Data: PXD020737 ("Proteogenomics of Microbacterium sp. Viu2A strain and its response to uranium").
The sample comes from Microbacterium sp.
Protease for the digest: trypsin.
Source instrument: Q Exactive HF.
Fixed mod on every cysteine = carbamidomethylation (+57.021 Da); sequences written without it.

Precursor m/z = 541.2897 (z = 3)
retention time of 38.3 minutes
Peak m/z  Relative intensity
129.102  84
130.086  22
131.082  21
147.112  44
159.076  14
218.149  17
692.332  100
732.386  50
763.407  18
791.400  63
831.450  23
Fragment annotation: y1 +K at 147.112, y2 +A at 218.149, y7 at 732.386, y8 +V at 831.450, b6 at 692.332, b7 +V at 791.400, y1-H2O at 129.102, y1-NH3 at 130.086, a7 at 763.407
Call: ARYTEAVVDAEAKAK
Probability correct: 90%
Modified residues: none
Backbone bonds with an ion: 5 of 14
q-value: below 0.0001
Measured neutral mass: 1620.847 Da